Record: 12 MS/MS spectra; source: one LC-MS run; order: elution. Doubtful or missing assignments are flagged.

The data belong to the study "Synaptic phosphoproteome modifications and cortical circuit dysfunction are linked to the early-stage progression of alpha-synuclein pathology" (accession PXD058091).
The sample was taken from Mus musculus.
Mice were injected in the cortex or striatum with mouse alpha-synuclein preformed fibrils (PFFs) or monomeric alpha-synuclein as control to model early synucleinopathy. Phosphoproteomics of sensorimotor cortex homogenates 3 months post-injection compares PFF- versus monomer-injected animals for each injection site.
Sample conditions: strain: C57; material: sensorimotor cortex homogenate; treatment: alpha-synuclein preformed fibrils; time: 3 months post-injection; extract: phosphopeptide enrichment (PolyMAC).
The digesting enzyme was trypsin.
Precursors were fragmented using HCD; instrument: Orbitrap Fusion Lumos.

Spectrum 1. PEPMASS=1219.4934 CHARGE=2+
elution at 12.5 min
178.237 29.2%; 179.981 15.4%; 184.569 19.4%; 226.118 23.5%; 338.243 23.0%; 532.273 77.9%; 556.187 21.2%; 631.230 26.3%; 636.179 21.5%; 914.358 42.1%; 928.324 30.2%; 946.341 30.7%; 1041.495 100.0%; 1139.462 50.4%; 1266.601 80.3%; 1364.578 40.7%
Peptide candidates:
* DGGGENTDEAQPQPQSQS[Phospho]PSSNK, moderate
* DGGGENTDEAQPQPQS[Phospho]QSPSSNK, very low
The doubt is over which residue is modified.
What each peak is under the best match:
- 532.273: y_5
- 914.358: y_8
- 1139.462: y_10
- 1364.578: y_12
- 631.230: b_7
- 946.341: b_10
- 1041.495: y_10-H3PO4
- 1266.601: y_12-H3PO4
- 928.324: b_10-H2O
- 226.118: QP internal

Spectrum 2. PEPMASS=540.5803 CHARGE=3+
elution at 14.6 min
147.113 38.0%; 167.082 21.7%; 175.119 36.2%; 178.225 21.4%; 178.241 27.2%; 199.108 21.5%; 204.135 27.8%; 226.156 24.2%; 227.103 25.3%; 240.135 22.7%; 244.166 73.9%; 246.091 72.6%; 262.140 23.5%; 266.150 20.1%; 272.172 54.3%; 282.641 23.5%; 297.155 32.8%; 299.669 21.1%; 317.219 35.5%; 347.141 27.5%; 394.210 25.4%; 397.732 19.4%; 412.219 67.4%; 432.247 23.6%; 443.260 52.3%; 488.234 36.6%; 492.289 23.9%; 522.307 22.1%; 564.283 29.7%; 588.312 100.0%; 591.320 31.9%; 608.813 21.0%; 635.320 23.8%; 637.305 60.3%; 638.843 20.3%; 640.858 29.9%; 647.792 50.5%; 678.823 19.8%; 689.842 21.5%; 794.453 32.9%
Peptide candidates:
* MNTPSQS[Phospho]PHKDLGK, high
* MNTPS[Phospho]QSPHKDLGK, very low
The doubt is over which residue is modified.
Modifications: phosphorylation on S7 | Elemental formula: C64H107N20O25PS | Error: +1.0 ppm | Intensity explained: 35%
What each peak is under the best match:
- 147.113: y_1
- 204.135: y_2
- 317.219: y_3
- 432.247: y_4
- 794.453: y_7
- 397.732: y_7^2+
- 637.305: y_11^2+
- 246.091: b_2
- 347.141: b_3
- 588.312: y_11-H3PO4^2+
- 638.843: y_12-H3PO4^2+
- 678.823: y_12-H2O^2+

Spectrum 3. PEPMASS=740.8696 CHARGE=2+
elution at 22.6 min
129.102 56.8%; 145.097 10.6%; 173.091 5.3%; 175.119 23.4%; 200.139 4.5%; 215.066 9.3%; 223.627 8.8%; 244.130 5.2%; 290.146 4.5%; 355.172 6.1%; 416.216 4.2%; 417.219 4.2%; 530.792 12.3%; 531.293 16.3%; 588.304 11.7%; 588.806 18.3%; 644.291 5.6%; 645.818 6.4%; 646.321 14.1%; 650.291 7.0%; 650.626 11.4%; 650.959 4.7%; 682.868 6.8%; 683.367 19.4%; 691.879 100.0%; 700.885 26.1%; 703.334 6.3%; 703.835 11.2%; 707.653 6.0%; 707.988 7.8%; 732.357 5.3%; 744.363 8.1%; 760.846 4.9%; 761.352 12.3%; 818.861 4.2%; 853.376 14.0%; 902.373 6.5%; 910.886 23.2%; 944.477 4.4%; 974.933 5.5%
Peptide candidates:
* RES[Phospho]QTALVVNQR, moderate
* RESQT[Phospho]ALVVNQR, very low
The doubt is over which residue is modified.
What each peak is under the best match:
- 175.119: y_1
- 417.219: y_3
- 355.172: b_3-H3PO4
- 691.879: p-H3PO4^2+
- 732.357: p-NH3^2+

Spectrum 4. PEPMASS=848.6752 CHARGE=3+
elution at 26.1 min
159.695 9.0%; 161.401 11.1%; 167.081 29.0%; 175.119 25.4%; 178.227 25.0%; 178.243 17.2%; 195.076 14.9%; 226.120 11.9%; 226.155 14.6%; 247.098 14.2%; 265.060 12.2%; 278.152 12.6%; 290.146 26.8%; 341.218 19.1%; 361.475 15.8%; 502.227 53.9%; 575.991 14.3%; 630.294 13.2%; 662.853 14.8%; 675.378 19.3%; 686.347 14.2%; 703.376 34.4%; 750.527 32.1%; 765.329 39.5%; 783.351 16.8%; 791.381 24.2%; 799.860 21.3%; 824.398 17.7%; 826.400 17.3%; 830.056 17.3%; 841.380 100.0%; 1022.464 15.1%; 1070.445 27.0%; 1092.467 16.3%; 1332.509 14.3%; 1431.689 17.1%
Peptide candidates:
* RGSTTSIPS[Phospho]PQS[Phospho]DGGDPNQPDDR, low
* RGS[Phospho]TTSIPS[Phospho]PQSDGGDPNQPDDR, very low
* RGS[Phospho]TTS[Phospho]IPSPQSDGGDPNQPDDR, very low
* RGSTT[Phospho]SIPS[Phospho]PQSDGGDPNQPDDR, very low
The doubt is over which residue is modified.
What each peak is under the best match:
- 175.119: y_1
- 290.146: y_2
- 502.227: y_4
- 630.294: y_5
- 841.380: y_7
- 1070.445: y_10
- 703.376: b_7
- 686.347: b_7-NH3
- 675.378: a_7

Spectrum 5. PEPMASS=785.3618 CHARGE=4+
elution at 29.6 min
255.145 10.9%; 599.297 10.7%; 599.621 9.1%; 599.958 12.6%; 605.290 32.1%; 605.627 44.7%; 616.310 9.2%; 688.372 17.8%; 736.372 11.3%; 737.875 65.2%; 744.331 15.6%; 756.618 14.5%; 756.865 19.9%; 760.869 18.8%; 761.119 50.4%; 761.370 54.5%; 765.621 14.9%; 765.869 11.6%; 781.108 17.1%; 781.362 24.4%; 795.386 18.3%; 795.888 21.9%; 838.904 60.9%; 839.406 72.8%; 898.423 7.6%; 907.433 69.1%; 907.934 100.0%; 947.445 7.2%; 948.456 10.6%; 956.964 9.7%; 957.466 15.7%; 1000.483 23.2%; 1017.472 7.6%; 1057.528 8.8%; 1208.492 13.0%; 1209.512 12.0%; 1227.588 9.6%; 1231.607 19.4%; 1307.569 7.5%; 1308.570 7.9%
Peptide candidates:
* GSESGRST[Phospho]PSLSVHSDSRPPSSTYQQAPR, very low
* GS[Phospho]ESGRSTPSLSVHSDSRPPSSTYQQAPR, very low
* GSES[Phospho]GRSTPSLSVHSDSRPPSSTYQQAPR, very low
* GSESGRS[Phospho]TPSLSVHSDSRPPSSTYQQAPR, very low
The doubt is over which residue is modified.
What each peak is under the best match:
- 1231.607: y_11
- 616.310: y_11^2+
- 737.875: y_13^2+
- 795.386: y_14^2+
- 838.904: y_15^2+
- 907.433: y_16^2+
- 605.290: y_16^3+
- 956.964: y_17^2+
- 1000.483: y_18^2+
- 255.145: y_2-NH3
- 898.423: y_16-H2O^2+
- 948.456: y_17-NH3^2+
- 744.331: b_8-H3PO4
- 1208.492: b_12-H2O
- 1227.588: b_13-H3PO4
- 1307.569: b_13-H2O
- 760.869: p-H3PO4^4+
- 781.108: p-NH3^4+
- 605.627: y_16^3+ isotope
- 761.119: p-H3PO4^4+ isotope
- 761.370: p-H3PO4^4+ 2nd isotope
- 781.362: p-NH3^4+ isotope
- 795.888: y_14^2+ isotope
- 839.406: y_15^2+ isotope
- 907.934: y_16^2+ isotope
- 957.466: y_17^2+ isotope
- 1308.570: b_13-H2O isotope

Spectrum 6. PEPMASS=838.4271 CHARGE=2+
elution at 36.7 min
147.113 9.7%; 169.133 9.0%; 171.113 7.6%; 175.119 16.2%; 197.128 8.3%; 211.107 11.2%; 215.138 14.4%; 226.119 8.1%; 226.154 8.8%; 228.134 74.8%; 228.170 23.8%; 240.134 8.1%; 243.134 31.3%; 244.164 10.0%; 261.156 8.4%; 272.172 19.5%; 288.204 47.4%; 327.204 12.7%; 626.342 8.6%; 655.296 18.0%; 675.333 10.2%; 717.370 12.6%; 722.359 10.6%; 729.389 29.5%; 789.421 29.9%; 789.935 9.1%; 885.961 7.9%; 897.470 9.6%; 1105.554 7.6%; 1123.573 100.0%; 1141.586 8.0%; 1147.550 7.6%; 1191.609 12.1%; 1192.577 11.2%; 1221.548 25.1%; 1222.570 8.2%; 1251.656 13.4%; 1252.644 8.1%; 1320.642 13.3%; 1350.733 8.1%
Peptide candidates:
* VQVKPEVS[Phospho]PTQDIR, very high
Modifications: phosphorylation on S8 | Elemental formula: C69H119N20O26P | Error: +3.2 ppm | Intensity explained: 57%
What each peak is:
- 175.119: y_1
- 288.204: y_2
- 729.389: y_6
- 1221.548: y_10
- 675.333: y_11^2+
- 228.134: b_2
- 327.204: b_3
- 897.470: y_8-H3PO4
- 1123.573: y_10-H3PO4
- 1251.656: y_11-H3PO4
- 626.342: y_11-H3PO4^2+
- 1350.733: y_12-H3PO4
- 211.107: b_2-NH3
- 226.154: KP internal
- 228.170: VK internal

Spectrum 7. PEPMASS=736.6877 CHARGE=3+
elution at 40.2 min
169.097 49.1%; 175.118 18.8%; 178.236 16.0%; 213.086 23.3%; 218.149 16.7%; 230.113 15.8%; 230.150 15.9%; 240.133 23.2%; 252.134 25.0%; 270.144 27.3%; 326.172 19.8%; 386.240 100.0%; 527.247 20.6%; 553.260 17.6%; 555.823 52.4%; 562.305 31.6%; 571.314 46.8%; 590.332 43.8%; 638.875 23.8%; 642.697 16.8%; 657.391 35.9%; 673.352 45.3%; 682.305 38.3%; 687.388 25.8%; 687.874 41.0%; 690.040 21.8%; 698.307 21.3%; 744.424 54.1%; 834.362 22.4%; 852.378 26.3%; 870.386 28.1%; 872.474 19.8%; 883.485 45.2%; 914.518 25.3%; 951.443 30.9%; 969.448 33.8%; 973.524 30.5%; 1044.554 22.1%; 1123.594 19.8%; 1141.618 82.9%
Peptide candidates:
* ATPAT[Phospho]EESTVPATQSSALPAAK, very low
* AT[Phospho]PATEESTVPATQSSALPAAK, very low
* ATPATEES[Phospho]TVPATQSSALPAAK, very low
* ATPATEEST[Phospho]VPATQSSALPAAK, very low
The doubt is over which residue is modified.
What each peak is under the best match:
- 218.149: y_2
- 386.240: y_4
- 657.391: y_7
- 744.424: y_8
- 872.474: y_9
- 973.524: y_10
- 1044.554: y_11
- 1141.618: y_12
- 571.314: y_12^2+
- 270.144: b_3
- 1123.594: y_12-H2O
- 562.305: y_12-H2O^2+
- 252.134: b_3-H2O
- 553.260: b_6-H3PO4
- 682.305: b_7-H3PO4
- 870.386: b_9-H3PO4
- 969.448: b_10-H3PO4
- 169.097: PA internal
- 230.113: TQ internal
- 240.133: PAA internal

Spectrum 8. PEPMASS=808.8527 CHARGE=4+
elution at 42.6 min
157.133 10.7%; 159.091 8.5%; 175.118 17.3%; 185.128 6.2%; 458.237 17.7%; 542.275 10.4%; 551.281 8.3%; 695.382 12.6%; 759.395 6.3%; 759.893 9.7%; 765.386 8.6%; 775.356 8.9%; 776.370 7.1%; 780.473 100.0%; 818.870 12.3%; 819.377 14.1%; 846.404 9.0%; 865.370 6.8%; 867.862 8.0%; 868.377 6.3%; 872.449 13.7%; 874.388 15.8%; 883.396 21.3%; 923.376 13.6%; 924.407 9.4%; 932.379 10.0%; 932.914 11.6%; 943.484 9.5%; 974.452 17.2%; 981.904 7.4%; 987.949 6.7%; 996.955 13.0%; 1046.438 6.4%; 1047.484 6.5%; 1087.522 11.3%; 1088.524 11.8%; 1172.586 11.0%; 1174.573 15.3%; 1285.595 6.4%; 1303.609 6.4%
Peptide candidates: no reliable match

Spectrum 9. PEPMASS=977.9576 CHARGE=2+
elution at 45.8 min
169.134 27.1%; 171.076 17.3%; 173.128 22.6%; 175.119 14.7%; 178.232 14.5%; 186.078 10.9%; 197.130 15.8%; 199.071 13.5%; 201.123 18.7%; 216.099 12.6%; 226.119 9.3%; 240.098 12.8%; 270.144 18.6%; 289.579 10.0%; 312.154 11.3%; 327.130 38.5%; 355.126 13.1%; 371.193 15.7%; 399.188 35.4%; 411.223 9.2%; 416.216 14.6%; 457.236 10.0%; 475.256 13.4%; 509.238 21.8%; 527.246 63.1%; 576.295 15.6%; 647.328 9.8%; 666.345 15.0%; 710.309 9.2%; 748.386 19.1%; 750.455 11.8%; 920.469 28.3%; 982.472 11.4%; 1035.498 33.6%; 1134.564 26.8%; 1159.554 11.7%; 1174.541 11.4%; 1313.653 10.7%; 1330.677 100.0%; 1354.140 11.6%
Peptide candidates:
* SLS[Phospho]EQPVVDTATATEQAK, high
* S[Phospho]LSEQPVVDTATATEQAK, very low
The doubt is over which residue is modified.
Modifications: phosphorylation on S3 | Elemental formula: C78H132N21O35P | Error: +3.8 ppm | Intensity explained: 64%
What each peak is under the best match:
- 475.256: y_4
- 576.295: y_5
- 647.328: y_6
- 748.386: y_7
- 920.469: y_9
- 1035.498: y_10
- 1134.564: y_11
- 1330.677: y_13
- 201.123: b_2
- 457.236: y_4-H2O
- 509.238: y_10-H2O^2+
- 1313.653: y_13-NH3
- 270.144: b_3-H3PO4
- 399.188: b_4-H3PO4
- 527.246: b_5-H3PO4
- 173.128: a_2
- 169.134: PV-CO internal
- 197.130: PV internal
- 226.119: QP internal
- 411.223: PVVD internal

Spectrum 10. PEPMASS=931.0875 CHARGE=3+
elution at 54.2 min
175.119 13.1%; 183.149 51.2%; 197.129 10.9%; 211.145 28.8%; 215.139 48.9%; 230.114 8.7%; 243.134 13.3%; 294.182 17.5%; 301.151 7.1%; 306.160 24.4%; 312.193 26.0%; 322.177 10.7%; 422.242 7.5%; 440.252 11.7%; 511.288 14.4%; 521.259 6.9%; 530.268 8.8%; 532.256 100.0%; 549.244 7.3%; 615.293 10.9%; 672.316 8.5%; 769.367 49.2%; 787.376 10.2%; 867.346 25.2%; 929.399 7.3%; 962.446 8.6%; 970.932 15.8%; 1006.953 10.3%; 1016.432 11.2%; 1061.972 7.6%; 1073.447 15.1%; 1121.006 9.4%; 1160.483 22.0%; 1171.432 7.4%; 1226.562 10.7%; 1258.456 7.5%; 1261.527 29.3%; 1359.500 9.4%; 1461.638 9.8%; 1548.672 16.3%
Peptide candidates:
* ELPLTQAPSAHSSITSGSC[Carbamidomethyl]PGT[Phospho]PEMR, very high
Modifications: carbamidomethylation on C19 and phosphorylation on T22 | Elemental formula: C112H184N33O44PS2 | Error: +1.9 ppm | Intensity explained: 85%
What each peak is:
- 175.119: y_1
- 306.160: y_2
- 532.256: y_4
- 867.346: y_7
- 1171.432: y_10
- 1258.456: y_11
- 1359.500: y_12
- 243.134: b_2
- 615.293: y_5-H3PO4
- 672.316: y_6-H3PO4
- 769.367: y_7-H3PO4
- 929.399: y_8-H3PO4
- 1016.432: y_9-H3PO4
- 1073.447: y_10-H3PO4
- 1160.483: y_11-H3PO4
- 1261.527: y_12-H3PO4
- 1461.638: y_14-H3PO4
- 1548.672: y_15-H3PO4
- 970.932: y_19-H3PO4^2+
- 1121.006: y_22-H3PO4^2+
- 322.177: b_3-H2O
- 215.139: a_2
- 312.193: a_3
- 183.149: LP-CO internal
- 211.145: LP internal
- 230.114: TQ internal
- 301.151: TQA internal
- 440.252: PLTQ internal
- 511.288: PLTQA internal

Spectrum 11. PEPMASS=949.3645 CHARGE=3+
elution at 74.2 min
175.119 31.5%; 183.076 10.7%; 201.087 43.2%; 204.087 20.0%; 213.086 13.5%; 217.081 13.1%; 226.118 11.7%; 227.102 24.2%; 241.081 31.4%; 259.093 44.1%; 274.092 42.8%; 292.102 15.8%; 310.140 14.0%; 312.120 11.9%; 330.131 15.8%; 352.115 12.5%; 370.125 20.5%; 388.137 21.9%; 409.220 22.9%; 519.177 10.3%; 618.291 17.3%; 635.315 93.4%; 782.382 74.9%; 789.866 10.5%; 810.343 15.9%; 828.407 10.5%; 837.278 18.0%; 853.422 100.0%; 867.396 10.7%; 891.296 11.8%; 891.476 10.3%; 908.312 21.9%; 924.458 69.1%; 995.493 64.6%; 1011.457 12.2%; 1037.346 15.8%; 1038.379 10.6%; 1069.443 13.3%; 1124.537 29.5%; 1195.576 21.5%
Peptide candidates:
* AQNS[Phospho]TDS[Phospho]AAEEEEEAEAAAFPEAYR, low
* AQNS[Phospho]T[Phospho]DSAAEEEEEAEAAAFPEAYR, very low
* AQNST[Phospho]DS[Phospho]AAEEEEEAEAAAFPEAYR, very low
The doubt is over which residue is modified.
What each peak is under the best match:
- 175.119: y_1
- 409.220: y_3
- 635.315: y_5
- 782.382: y_6
- 853.422: y_7
- 924.458: y_8
- 995.493: y_9
- 1124.537: y_10
- 1195.576: y_11
- 618.291: y_5-NH3
- 183.076: b_2-NH3
- 837.278: b_8-H3PO4
- 908.312: b_9-H3PO4
- 201.087: AE internal
- 217.081: TD internal
- 227.102: PE internal
- 241.081: EE-H2O internal
- 259.093: EE internal
- 312.120: AEE-H2O internal
- 330.131: AEE internal
- 370.125: EEE-H2O internal
- 388.137: EEE internal

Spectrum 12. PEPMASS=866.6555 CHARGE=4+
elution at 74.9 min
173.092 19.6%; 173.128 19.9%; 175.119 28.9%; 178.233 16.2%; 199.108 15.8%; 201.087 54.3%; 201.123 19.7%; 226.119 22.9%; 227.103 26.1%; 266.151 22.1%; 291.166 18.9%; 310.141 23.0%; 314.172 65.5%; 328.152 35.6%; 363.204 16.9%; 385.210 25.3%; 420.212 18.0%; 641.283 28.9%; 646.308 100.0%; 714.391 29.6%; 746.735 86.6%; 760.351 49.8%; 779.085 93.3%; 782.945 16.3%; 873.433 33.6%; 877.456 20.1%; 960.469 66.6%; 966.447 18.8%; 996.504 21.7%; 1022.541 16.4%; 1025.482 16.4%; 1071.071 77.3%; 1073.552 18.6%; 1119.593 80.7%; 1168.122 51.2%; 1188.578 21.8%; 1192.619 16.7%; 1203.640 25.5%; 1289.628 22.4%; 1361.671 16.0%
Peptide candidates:
* AELAPETTET[Phospho]PVETPETVQATDLSLNPEEGSK, very low
* AELAPETTETPVET[Phospho]PETVQATDLSLNPEEGSK, very low
* AELAPETT[Phospho]ETPVETPETVQATDLSLNPEEGSK, very low
* AELAPET[Phospho]TETPVETPETVQATDLSLNPEEGSK, very low
The doubt is over which residue is modified.
What each peak is under the best match:
- 291.166: y_3
- 420.212: y_4
- 646.308: y_6
- 760.351: y_7
- 873.433: y_8
- 960.469: y_9
- 1073.552: y_10
- 1188.578: y_11
- 1289.628: y_12
- 201.087: b_2
- 314.172: b_3
- 385.210: b_4
- 1025.482: b_10-H3PO4
- 173.092: a_2
- 310.141: PET-H2O internal
- 328.152: PET internal